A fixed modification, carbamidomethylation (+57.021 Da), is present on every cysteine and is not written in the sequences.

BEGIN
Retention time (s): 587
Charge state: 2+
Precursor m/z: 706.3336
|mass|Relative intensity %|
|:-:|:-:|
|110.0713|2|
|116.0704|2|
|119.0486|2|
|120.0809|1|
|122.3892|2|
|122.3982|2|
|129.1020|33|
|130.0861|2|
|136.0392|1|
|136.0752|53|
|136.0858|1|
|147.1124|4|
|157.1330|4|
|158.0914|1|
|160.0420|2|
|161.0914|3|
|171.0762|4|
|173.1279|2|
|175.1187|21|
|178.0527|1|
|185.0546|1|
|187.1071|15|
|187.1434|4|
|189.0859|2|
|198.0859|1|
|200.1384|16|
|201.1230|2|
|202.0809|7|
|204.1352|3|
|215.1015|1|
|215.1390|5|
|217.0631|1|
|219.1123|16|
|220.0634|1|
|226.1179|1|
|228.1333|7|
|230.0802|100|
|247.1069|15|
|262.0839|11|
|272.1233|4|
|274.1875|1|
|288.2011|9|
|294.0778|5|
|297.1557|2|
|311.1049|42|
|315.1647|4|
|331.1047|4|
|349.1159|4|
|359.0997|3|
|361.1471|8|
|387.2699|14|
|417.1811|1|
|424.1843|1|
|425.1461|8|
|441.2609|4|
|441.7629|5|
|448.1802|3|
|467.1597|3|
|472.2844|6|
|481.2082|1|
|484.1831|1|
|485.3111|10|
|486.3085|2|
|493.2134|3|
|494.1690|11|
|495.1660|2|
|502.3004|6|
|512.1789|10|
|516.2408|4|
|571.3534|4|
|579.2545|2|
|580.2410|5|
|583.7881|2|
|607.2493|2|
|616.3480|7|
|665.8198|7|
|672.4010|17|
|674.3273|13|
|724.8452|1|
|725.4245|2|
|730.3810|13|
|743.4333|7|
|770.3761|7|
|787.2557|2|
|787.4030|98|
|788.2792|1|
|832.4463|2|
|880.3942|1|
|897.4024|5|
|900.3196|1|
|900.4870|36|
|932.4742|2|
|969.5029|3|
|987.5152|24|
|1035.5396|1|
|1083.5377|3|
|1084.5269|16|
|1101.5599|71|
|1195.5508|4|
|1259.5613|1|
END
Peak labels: {"175.12": "y1 +R", "288.20": "y2 +I", "387.27": "y3 +V", "502.30": "y4 +D", "730.38": "y6 +NN", "787.40": "y7 +G", "900.49": "y8 +I", "987.52": "y9 +S", "1101.56": "y10 +N", "311.10": "b2 +YM(ox)", "425.15": "b3 +N", "512.18": "b4 +S", "158.09": "y1-NH3", "770.38": "y7-NH3", "969.50": "y9-H2O", "1084.53": "y10-NH3", "247.11": "b2-CH4SO", "361.15": "b3-CH4SO", "448.18": "b4-CH4SO", "494.17": "b4-H2O", "607.25": "b5-H2O", "484.18": "a4", "173.13": "int. SI-CO", "187.11": "int. DV-CO", "201.12": "int. SI", "202.08": "int. NS", "215.10": "int. DV", "262.08": "int. M(ox)N", "297.16": "int. NSI-H2O", "315.16": "int. NSI", "331.10": "int. M(ox)NS-H2O", "349.12": "int. M(ox)NS", "136.08": "imm. Y"}
Top candidate: YM(ox)NSIGNNDVIR
Confidence: 99%
Also possible: none in contention
Calculated mass: 1410.6562 Da; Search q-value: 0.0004

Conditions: The study's record names Dictyostelium discoideum and Salmonella enterica subsp. enterica serovar Typhimurium str. 14028S. Enzyme: trypsin. Instrument: Q Exactive, HCD.